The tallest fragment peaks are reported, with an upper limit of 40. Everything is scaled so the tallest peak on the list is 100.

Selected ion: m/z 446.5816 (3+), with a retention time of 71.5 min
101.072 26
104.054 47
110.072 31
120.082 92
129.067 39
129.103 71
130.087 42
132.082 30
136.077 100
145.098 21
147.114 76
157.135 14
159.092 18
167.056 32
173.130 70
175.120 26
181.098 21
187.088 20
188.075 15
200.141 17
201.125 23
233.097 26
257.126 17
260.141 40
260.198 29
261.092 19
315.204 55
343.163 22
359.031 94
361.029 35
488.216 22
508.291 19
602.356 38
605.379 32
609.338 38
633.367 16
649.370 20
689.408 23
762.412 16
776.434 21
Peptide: KDFNLAGAQFVK (60%); or none of these (40%)
Precursor neutral mass: 1336.723 Da
Ions assigned:
101.072 26 immonium Q
104.054 47 n/a
110.072 31 n/a
120.082 92 immonium F
129.067 39 n/a
129.103 71 y(1)-18
130.087 42 y(1)-17
132.082 30 n/a
136.077 100 n/a
145.098 21 n/a
147.114 76 y(1)
157.135 14 n/a
159.092 18 n/a
167.056 32 n/a
173.130 70 n/a
175.120 26 n/a
181.098 21 n/a
187.088 20 n/a
188.075 15 n/a
200.141 17 n/a
201.125 23 n/a
233.097 26 n/a
257.126 17 n/a
260.141 40 n/a
260.198 29 n/a
261.092 19 n/a
315.204 55 n/a
343.163 22 n/a
359.031 94 n/a
361.029 35 n/a
488.216 22 b(4)-17
508.291 19 n/a
602.356 38 n/a
605.379 32 n/a
609.338 38 n/a
633.367 16 n/a
649.370 20 y(6)
689.408 23 n/a
762.412 16 n/a
776.434 21 n/a

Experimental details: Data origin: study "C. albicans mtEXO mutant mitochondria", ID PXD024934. The analysed material came from Candida albicans. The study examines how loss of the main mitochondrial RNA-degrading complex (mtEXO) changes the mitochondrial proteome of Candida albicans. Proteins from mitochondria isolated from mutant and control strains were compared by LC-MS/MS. Recorded for this sample: material: isolated mitochondria; extract: FASP trypsin digest. The digesting enzyme was trypsin. Setup: LTQ Orbitrap Elite, HCD.